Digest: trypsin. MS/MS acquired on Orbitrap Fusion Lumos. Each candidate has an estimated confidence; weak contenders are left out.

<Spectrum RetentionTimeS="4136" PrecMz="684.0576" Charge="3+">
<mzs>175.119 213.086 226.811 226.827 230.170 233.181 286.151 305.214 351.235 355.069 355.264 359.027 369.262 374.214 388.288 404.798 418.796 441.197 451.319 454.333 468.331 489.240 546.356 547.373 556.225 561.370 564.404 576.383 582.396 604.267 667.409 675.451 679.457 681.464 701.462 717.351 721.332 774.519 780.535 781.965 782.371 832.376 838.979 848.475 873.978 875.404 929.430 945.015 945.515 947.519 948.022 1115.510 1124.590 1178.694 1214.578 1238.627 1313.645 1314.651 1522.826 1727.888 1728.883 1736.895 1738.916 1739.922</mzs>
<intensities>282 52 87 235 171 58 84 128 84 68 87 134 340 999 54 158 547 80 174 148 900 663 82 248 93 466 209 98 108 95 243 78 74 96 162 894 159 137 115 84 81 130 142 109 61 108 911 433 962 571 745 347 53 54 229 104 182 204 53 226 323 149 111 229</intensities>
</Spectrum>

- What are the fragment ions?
  y1 (175.119), int PD (213.086), y2-17 (286.151), tag ion (305.214), b1^2+ (369.262), y3 (374.214), b2^2+ (418.796), int PDLD (441.197), b3^2+ (468.331), y4 (489.240), int PDLDD (556.225), b4^2+ (561.370), y5 (604.267), b6^2+ (667.409), y6 (717.351), y7 (832.376), b9^2+ (838.979), y8 (929.430), y9 (1115.510), y10 (1214.578), y11 (1313.645), y11 M+1 (1314.651)

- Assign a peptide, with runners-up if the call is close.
  (tmtpro)-K(tmtpro)VVWPDLDDAQR
How sure: 99%

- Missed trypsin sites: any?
  Uncut after K1; total 1.

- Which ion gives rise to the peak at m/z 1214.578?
  m/z 1214.578 is assigned as y10, that is, the last 10 residues (VWPDLDDAQR), charge 1+.